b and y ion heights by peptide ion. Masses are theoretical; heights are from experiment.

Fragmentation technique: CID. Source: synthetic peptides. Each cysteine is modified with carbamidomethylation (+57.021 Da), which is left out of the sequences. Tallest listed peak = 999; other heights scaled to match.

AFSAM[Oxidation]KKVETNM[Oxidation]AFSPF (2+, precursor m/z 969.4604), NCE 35
306.145 19 b3
350.171 111 y3
377.182 27 b4
440.241 8 b8++
497.239 19 y4
504.763 9 b9++
524.217 76 b5
555.287 9 b10++
568.277 103 y5
612.308 17 b11++
643.808 3 y11++
652.312 82 b6
685.826 112 b12++
715.312 104 y6
721.344 116 b13++
780.407 215 b7
781.373 119 y13++
794.879 219 b14++
816.892 99 y14++
829.355 595 y7
838.395 999 b15++
860.408 117 y15++
879.476 279 b8
886.921 467 b16++
930.403 151 y8
1008.518 233 b9
1059.445 104 y9
1109.566 131 b10
1158.514 102 y10
1223.609 148 b11
1286.609 113 y11
1370.644 166 b12
1414.703 42 y12
1441.681 77 b13
1561.739 13 y13
1588.750 176 b14
1675.782 146 b15
1719.808 11 y15

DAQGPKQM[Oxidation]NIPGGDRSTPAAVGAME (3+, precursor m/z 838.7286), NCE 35
279.101 69 y2
299.153 38 b6++
315.130 20 b3
350.138 12 y3
363.182 12 b7++
372.151 22 b4
407.159 96 y4
469.204 14 b5
506.228 87 y5
545.271 18 y11++
550.264 265 b10++
577.265 37 y6
597.299 34 b6
602.785 29 y12++
627.301 85 b12++
631.296 31 y13++
648.302 49 y7
659.806 78 y14++
708.333 345 y15++
713.325 124 b14++
725.358 123 b7
745.355 169 y8
764.875 777 y16++
791.376 71 b15++
821.896 172 y17++
846.403 18 y9
872.393 24 b8
885.415 330 b17++
895.414 21 y18++
933.435 28 y10
933.942 28 b18++
959.443 48 y19++
969.460 174 b19++
986.436 28 b9
1004.979 562 b20++
1023.491 12 y20++
1054.513 999 b21++
1072.017 63 y21++
1083.024 128 b22++
1089.536 96 y11
1099.520 111 b10
1100.528 101 y22++
1118.542 971 b23++
1164.557 18 y23++
1184.063 181 b24++
1196.573 35 b11
1253.594 33 b12
1261.584 4 y13
1310.616 5 b13
1318.606 47 y14
1415.658 80 y15
1425.643 14 b14
1528.742 12 y16

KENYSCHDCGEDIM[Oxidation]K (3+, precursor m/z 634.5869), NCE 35
258.145 21 b2
268.129 1 b4++
294.148 72 y2
354.665 7 y6++
372.188 11 b3
407.232 318 y3
434.681 6 y7++
460.190 98 b7++
492.194 27 y8++
517.703 414 b8++
522.259 77 y4
535.251 26 b4
560.724 90 y9++
597.719 110 b9++
622.283 40 b5
626.229 38 b10++
640.739 8 y10++
651.302 17 y5
684.255 155 y11++
690.751 134 b11++
708.323 140 y6
748.264 999 b12++
765.786 108 y12++
782.314 142 b6
804.806 272 b13++
822.808 442 y13++
868.354 206 y7
878.324 572 b14++
887.329 922 y14++
919.373 135 b7
983.381 204 y8
1034.400 32 b8
1120.440 17 y9
1194.430 1 b9
1251.452 2 b10
1280.470 14 y10
1367.502 31 y11
1495.521 3 b12
1530.566 1 y12
1608.605 1 b13

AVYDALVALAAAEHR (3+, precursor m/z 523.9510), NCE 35
156.593 1 y2++
171.113 26 b2
175.119 1 y1
256.632 1 y4++
292.151 1 y5++
312.178 1 y2
327.670 1 y6++
334.176 4 b3
384.212 1 y7++
419.730 2 y8++
441.220 1 y3
449.203 3 b4
469.264 5 y9++
512.258 2 y4
561.325 11 y11++
583.295 2 y5
618.838 59 y12++
633.324 1 b6
654.332 2 y6
700.370 999 y13++
732.393 1 b7
749.904 9 y14++
767.416 1 y7
803.430 1 b8
838.453 1 y8
916.514 1 b9
937.521 1 y9
1050.605 1 y10
1058.588 1 b11

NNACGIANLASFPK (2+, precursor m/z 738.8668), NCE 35
229.093 102 b2
244.166 179 y2
300.130 218 b3
391.234 174 y3
424.237 4 y8++
460.161 132 b4
478.266 312 y4
509.290 9 y10++
517.182 26 b5
549.303 248 y5
589.305 57 y11++
624.824 166 y12++
630.266 208 b6
662.387 101 y6
701.304 86 b7
776.430 367 y7
815.346 35 b8
847.467 999 y8
928.431 84 b9
960.551 124 y9
999.468 139 b10
1017.573 541 y10
1086.500 117 b11
1177.603 563 y11
1233.568 162 b12
1248.641 185 y12
1330.621 14 b13

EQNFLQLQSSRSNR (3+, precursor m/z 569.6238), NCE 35
175.119 9 y1
258.108 11 b2
266.651 6 y4++
289.162 2 y2
310.167 23 y5++
372.151 5 b3
376.194 13 y3
417.712 167 y7++
474.254 556 y8++
519.220 9 b4
532.295 5 y4
538.284 488 y9++
594.826 999 y10++
619.327 2 y5
632.304 7 b5
666.339 6 b11++
668.360 215 y11++
706.359 1 y6
709.855 3 b12++
725.381 425 y12++
760.362 2 b6
766.876 31 b13++
789.411 3 y13++
834.418 1 y7
873.446 1 b7
947.502 1 y8
1001.505 1 b8
1075.560 1 y9
1088.537 1 b9

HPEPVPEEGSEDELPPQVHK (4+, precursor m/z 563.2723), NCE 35
171.104 5 y4+++
192.124 2 y3++
203.455 5 y5+++
231.111 19 b4++
235.119 237 b2
256.153 5 y4++
273.501 6 y7+++
280.645 129 b5++
284.172 19 y2
304.679 17 y5++
316.515 15 y8+++
329.171 77 b6++
353.206 387 y6++
364.162 70 b3
383.240 17 y3
393.693 120 b7++
409.748 50 y7++
458.214 138 b8++
461.214 162 b4
474.269 72 y8++
486.725 94 b9++
488.904 134 y13+++
511.299 45 y4
530.241 34 b10++
531.783 73 y9++
531.918 73 y14+++
560.283 1 b5
596.304 72 y10++
597.292 27 y16+++
608.352 139 y5
639.820 180 y11++
652.276 29 b12++
657.336 16 b6
668.331 824 y12++
672.657 26 y18+++
705.404 688 y6
716.797 28 b13++
732.852 628 y13++
773.339 54 b14++
786.378 115 b7
797.373 234 y14++
818.488 44 y7
821.865 7 b15++
845.900 999 y15++
870.392 3 b16++
895.434 12 y16++
915.421 13 b8
934.421 9 b17++
947.531 7 y8
972.442 4 b9
983.955 2 b18++
1008.481 1 y18++
1059.474 1 b10
1062.558 5 y9
1191.600 1 y10